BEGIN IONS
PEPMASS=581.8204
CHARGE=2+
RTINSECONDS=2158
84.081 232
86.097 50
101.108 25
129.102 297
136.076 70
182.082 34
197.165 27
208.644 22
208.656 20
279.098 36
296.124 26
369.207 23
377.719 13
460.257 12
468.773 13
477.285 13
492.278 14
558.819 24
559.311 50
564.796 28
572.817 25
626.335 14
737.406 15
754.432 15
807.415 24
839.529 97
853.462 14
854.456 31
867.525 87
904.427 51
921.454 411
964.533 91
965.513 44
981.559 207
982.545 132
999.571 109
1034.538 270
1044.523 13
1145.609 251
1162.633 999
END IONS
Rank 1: KLNNRQLNY
Estimated probability: 99%
Monoisotopic mass: 1161.6255 Da
Matched intensity: 69%
Cleavages seen: 6 of 8
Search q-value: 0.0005
Protein match: Twinfilin-1 (TWF1, Q12792)
Residues: 192-200
Precursor neutral mass: 1161.626 Da
Order not shown by the fragments: N4-Q6
Assignments:
m/z 182.082: y1 +Y
m/z 296.124: y2 +N
m/z 807.415: y6
m/z 921.454: y7 +N
m/z 1034.538: y8 +L
m/z 754.432: b6
m/z 377.719: b6(2+)
m/z 867.525: b7 +L
m/z 981.559: b8 +N
m/z 279.098: y2-17
m/z 904.427: y7-17
m/z 737.406: b6-17
m/z 369.207: b6-17(2+)
m/z 964.533: b8-17
m/z 101.108: a1
m/z 572.817: parent-18(2+)
m/z 1162.633: parent
m/z 84.081: imm K-17
m/z 86.097: imm L/I
m/z 136.076: imm Y

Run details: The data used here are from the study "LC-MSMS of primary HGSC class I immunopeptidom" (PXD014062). Species sampled: Homo sapiens. Sample details: material: ovarian tumor tissue; clinical group: high-grade serous ovarian carcinoma; extract: MHC class I immunoprecipitated peptides (W6/32). Digestion protocol: none (no protease). Measurements were performed with Q Exactive HF as the instrument.